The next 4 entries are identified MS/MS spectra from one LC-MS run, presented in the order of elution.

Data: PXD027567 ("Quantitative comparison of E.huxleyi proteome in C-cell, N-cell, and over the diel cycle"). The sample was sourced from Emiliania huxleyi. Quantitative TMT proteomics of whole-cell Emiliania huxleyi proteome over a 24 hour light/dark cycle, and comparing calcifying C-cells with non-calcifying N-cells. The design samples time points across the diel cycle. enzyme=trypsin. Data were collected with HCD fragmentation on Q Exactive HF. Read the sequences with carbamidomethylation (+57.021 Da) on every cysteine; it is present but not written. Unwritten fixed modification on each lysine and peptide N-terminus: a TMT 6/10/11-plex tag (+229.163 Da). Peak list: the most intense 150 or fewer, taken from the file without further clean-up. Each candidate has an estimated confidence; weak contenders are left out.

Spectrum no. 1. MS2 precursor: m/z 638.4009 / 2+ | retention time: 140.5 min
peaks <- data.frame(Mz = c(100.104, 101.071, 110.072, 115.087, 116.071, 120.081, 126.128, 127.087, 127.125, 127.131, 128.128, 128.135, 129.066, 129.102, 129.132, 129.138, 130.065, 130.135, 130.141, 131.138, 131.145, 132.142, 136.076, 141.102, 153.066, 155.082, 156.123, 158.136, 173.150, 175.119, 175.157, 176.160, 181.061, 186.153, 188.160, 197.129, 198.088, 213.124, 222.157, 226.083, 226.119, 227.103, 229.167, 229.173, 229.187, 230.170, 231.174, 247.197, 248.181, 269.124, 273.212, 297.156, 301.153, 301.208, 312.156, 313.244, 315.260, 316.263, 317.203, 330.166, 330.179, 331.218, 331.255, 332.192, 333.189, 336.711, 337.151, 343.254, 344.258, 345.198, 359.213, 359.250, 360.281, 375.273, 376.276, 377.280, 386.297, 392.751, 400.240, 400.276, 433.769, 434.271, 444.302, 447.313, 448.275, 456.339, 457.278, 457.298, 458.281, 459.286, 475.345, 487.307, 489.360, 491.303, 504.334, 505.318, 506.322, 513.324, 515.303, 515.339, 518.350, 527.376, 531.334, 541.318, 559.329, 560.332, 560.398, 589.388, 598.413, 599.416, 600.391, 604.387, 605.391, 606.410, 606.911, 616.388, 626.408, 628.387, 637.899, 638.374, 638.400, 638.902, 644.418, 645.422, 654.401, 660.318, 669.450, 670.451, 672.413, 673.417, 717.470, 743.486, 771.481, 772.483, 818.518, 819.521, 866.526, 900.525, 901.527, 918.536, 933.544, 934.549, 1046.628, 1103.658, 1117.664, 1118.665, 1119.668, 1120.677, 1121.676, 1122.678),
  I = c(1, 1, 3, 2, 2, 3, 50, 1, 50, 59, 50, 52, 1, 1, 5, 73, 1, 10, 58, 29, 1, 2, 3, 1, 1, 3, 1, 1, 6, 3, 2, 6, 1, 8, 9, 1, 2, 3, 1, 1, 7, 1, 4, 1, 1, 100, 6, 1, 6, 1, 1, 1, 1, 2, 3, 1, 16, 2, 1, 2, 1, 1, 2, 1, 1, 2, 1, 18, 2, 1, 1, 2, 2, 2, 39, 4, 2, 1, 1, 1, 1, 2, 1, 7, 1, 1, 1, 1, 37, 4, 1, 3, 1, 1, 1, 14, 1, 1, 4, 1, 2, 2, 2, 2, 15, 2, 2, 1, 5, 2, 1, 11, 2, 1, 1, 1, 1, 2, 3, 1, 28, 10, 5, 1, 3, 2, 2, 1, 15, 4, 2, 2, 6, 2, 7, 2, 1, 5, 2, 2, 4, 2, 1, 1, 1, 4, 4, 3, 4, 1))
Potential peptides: {"LDTLVEK": 0.99}
Mods: only the fixed ones | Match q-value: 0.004
Labelled peaks: 126.128 is reporter, 127.125 is reporter, 127.131 is reporter, 128.128 is reporter, 128.135 is reporter, 129.132 is reporter, 129.138 is reporter, 130.135 is reporter, 130.141 is reporter, 131.138 is reporter, 131.145 is reporter, 132.142 is reporter isotope, 230.170 is intact tag, 231.174 is intact tag isotope, 312.156 is DTL-H2O internal, 315.260 is a1+, 316.263 is a1+ isotope, 330.166 is DTL internal, 343.254 is b1+, 344.258 is b1+ isotope, 359.250 is y1-NH3+, 376.276 is y1+, 377.280 is y1+ isotope, 458.281 is b2+, 459.286 is b2+ isotope, 487.307 is y2-H2O+, 505.318 is y2+, 506.322 is y2+ isotope, 531.334 is a3+, 541.318 is b3-H2O+, 559.329 is b3+, 560.332 is b3+ isotope, 604.387 is y3+, 605.391 is y3+ isotope, 638.400 is p++, 638.902 is p++ isotope, 644.418 is a4+, 645.422 is a4+ isotope, 654.401 is b4-H2O+, 672.413 is b4+, 673.417 is b4+ isotope, 717.470 is y4+, 743.486 is a5+, 771.481 is b5+, 772.483 is b5+ isotope, 818.518 is y5+, 819.521 is y5+ isotope, 900.525 is b6+, 901.527 is b6+ isotope, 933.544 is y6+, 934.549 is y6+ isotope

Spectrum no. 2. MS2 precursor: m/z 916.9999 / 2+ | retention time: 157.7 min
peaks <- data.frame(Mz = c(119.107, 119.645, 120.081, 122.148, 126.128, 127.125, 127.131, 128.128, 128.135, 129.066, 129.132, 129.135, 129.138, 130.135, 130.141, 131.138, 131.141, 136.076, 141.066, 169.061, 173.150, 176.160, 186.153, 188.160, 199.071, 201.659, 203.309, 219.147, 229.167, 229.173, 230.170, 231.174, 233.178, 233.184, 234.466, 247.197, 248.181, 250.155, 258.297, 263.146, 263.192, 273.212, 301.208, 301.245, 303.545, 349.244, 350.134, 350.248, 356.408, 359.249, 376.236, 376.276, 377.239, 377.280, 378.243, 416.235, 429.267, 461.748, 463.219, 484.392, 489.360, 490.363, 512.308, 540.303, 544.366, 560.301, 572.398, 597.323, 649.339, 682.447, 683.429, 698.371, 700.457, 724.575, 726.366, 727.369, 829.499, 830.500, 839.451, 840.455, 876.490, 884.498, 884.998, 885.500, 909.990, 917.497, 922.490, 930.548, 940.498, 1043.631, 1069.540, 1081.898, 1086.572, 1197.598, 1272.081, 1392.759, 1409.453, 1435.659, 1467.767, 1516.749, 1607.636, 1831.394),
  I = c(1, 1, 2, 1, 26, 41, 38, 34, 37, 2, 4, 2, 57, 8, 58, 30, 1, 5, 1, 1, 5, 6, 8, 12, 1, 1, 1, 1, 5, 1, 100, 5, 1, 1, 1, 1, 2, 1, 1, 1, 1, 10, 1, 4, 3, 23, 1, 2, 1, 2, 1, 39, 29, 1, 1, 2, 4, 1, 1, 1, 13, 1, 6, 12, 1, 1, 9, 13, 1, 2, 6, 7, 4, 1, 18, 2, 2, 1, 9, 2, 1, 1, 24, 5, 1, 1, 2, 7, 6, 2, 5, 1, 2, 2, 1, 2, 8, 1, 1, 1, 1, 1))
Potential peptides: {"FYGELTEQM[Oxidation]IK": 0.99}
Mods: oxidation on M9 | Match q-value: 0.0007 | Protein: Phosphoribulokinase, chloroplastic (EMIHUDRAFT_432636, R1E1E6) | Organism: Emiliania huxleyi
Labelled peaks: 120.081 is F immonium, 126.128 is reporter, 127.125 is reporter, 127.131 is reporter, 128.128 is reporter, 128.135 is reporter, 129.132 is reporter, 129.135 is reporter, 129.138 is reporter, 130.135 is reporter, 130.141 is reporter, 131.138 is reporter, 131.141 is reporter, 136.076 is Y immonium, 230.170 is intact tag, 231.174 is intact tag isotope, 349.244 is a1+, 350.134 is YGE internal, 350.248 is a1+ isotope, 359.249 is y1-NH3+, 376.276 is y1+, 377.239 is b1+, 377.280 is y1+ isotope, 378.243 is b1+ isotope, 463.219 is YGEL internal, 489.360 is y2+, 490.363 is y2+ isotope, 512.308 is a2+, 540.303 is b2+, 572.398 is y3-CH4SO+, 597.323 is b3+, 698.371 is a4+, 700.457 is y4-CH4SO+, 726.366 is b4+, 727.369 is b4+ isotope, 829.499 is y5-CH4SO+, 830.500 is y5-CH4SO+ isotope, 839.451 is b5+, 840.455 is b5+ isotope, 884.998 is p-CH4SO++, 885.500 is p-CH4SO++ isotope, 922.490 is b6-H2O+, 930.548 is y6-CH4SO+, 940.498 is b6+, 1043.631 is y7-CH4SO+, 1069.540 is b7+, 1197.598 is b8+, 1392.759 is y10-CH4SO+

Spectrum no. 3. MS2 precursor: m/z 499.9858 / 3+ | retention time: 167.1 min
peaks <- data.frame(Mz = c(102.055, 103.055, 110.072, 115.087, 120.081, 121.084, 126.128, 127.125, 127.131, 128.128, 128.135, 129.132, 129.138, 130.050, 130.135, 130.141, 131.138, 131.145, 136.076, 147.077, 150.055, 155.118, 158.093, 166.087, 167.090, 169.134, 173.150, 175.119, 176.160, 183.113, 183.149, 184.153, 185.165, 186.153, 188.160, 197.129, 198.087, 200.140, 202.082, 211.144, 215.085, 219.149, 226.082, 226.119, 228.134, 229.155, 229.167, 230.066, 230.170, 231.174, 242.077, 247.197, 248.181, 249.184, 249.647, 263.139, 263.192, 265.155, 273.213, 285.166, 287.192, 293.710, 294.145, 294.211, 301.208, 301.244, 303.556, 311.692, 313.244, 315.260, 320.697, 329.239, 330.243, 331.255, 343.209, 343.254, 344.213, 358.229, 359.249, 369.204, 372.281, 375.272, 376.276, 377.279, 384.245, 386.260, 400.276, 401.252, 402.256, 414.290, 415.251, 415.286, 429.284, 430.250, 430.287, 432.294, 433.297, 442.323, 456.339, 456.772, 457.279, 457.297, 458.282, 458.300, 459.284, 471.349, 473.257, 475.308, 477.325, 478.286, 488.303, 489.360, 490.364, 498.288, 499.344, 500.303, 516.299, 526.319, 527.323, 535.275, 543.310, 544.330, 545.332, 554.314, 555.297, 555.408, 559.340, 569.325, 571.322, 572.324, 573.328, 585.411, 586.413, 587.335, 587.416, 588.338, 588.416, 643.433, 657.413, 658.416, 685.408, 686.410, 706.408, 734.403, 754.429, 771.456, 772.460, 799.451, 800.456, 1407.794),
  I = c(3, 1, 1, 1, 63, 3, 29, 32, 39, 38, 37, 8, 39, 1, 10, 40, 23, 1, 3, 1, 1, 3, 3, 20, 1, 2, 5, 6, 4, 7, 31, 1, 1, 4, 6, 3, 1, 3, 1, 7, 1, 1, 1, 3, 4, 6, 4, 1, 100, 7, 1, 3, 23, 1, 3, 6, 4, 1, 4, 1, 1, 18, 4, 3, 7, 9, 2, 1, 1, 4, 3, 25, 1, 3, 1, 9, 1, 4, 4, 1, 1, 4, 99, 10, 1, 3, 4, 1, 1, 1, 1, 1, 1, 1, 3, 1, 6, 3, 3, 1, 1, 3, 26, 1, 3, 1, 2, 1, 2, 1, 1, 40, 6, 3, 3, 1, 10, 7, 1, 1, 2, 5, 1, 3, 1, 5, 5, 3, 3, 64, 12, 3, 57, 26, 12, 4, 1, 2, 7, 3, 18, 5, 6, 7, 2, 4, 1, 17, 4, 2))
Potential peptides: {"VENLNIPLK": 0.99}
Mods: only the fixed ones | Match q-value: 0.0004 | Protein: Uncharacterized protein (EMIHUDRAFT_455078, R1DLJ1) | Organism: Emiliania huxleyi
Labelled peaks: 102.055 is E immonium, 126.128 is reporter, 127.125 is reporter, 127.131 is reporter, 128.128 is reporter, 128.135 is reporter, 129.132 is reporter, 129.138 is reporter, 130.135 is reporter, 130.141 is reporter, 131.138 is reporter, 131.145 is reporter, 183.149 is IP-CO internal, 184.153 is IP-CO internal isotope, 200.140 is NL-CO internal, 211.144 is IP internal, 228.134 is NL internal, 230.170 is intact tag, 231.174 is intact tag isotope, 293.710 is y3++, 294.211 is y3++ isotope, 301.244 is a1+, 329.239 is b1+, 330.243 is b1+ isotope, 359.249 is y1-NH3+, 376.276 is y1+, 377.279 is y1+ isotope, 430.287 is a2+, 458.282 is b2+, 459.284 is b2+ isotope, 471.349 is y2-H2O+, 489.360 is y2+, 490.364 is y2+ isotope, 544.330 is a3+, 545.332 is a3+ isotope, 554.314 is b3-H2O+, 555.297 is b3-NH3+, 572.324 is b3+, 573.328 is b3+ isotope, 586.413 is y3+, 587.416 is y3+ isotope, 588.416 is y3+ 2nd isotope, 657.413 is a4+, 658.416 is a4+ isotope, 685.408 is b4+, 686.410 is b4+ isotope, 771.456 is a5+, 772.460 is a5+ isotope, 799.451 is b5+, 800.456 is b5+ isotope

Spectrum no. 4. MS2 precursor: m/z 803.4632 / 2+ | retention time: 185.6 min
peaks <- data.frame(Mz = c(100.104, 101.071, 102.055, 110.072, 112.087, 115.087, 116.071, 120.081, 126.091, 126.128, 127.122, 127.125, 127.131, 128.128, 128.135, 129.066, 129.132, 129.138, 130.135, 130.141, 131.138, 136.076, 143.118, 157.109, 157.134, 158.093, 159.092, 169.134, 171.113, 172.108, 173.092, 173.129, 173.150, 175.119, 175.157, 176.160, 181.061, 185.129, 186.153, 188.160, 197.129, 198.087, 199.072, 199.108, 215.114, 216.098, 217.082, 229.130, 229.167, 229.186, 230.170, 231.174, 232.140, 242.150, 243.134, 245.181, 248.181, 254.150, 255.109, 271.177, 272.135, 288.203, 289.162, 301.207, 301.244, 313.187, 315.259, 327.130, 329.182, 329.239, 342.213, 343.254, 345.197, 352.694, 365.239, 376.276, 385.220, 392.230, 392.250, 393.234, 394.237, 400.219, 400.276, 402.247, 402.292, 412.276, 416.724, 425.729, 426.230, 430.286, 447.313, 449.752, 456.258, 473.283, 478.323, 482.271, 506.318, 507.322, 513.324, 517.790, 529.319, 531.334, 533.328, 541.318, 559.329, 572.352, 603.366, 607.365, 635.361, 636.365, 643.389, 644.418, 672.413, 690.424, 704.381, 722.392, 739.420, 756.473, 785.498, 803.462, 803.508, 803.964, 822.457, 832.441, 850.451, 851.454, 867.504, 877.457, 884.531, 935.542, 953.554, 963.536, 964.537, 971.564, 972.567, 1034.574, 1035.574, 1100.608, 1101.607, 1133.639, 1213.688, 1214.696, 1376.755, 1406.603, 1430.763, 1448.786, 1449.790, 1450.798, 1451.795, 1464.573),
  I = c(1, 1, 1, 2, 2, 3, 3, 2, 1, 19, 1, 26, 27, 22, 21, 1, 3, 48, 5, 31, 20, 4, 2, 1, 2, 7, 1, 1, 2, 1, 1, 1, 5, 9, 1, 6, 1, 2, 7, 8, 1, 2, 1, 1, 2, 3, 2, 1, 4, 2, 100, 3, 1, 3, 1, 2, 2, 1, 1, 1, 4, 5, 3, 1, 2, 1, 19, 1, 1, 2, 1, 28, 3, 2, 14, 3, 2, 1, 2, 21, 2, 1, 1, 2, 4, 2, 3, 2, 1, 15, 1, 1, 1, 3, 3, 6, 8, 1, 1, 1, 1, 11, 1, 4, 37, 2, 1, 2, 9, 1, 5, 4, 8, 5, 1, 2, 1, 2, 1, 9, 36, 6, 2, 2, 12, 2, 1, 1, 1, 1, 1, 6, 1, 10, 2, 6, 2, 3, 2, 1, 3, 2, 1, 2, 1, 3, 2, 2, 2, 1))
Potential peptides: {"YLESQLAVALGGR": 0.99}
Mods: only the fixed ones | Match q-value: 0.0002 | Protein: ATP-dependent metalloprotease FtsH (EMIHUDRAFT_427625, R1BZN1) | Organism: Emiliania huxleyi
Labelled peaks: 101.071 is Q immonium, 102.055 is E immonium, 112.087 is R-NH3 immonium, 126.128 is reporter, 127.122 is reporter, 127.125 is reporter, 127.131 is reporter, 128.128 is reporter, 128.135 is reporter, 129.132 is reporter, 129.138 is reporter, 130.135 is reporter, 130.141 is reporter, 131.138 is reporter, 136.076 is Y immonium, 157.109 is y1-H2O+, 158.093 is y1-NH3+, 175.119 is y1+, 215.114 is y2-NH3+, 230.170 is intact tag, 231.174 is intact tag isotope, 232.140 is y2+, 242.150 is AVA internal, 272.135 is y3-NH3+, 289.162 is y3+, 313.187 is QLA internal, 329.182 is SQL internal, 365.239 is a1+, 385.220 is y4-NH3+, 393.234 is b1+, 394.237 is b1+ isotope, 400.219 is SQLA internal, 402.247 is y4+, 456.258 is y5-NH3+, 473.283 is y5+, 478.323 is a2+, 506.318 is b2+, 507.322 is b2+ isotope, 572.352 is y6+, 607.365 is a3+, 635.361 is b3+, 636.365 is b3+ isotope, 643.389 is y7+, 704.381 is b4-H2O+, 722.392 is b4+, 756.473 is y8+, 803.462 is p++, 803.964 is p++ isotope, 822.457 is a5+, 832.441 is b5-H2O+, 850.451 is b5+, 851.454 is b5+ isotope, 867.504 is y9-NH3+, 884.531 is y9+, 935.542 is a6+, 953.554 is y10-H2O+, 963.536 is b6+, 964.537 is b6+ isotope, 971.564 is y10+, 972.567 is y10+ isotope, 1034.574 is b7+, 1035.574 is b7+ isotope, 1100.608 is y11+, 1101.607 is y11+ isotope, 1133.639 is b8+, 1213.688 is y12+, 1214.696 is y12+ isotope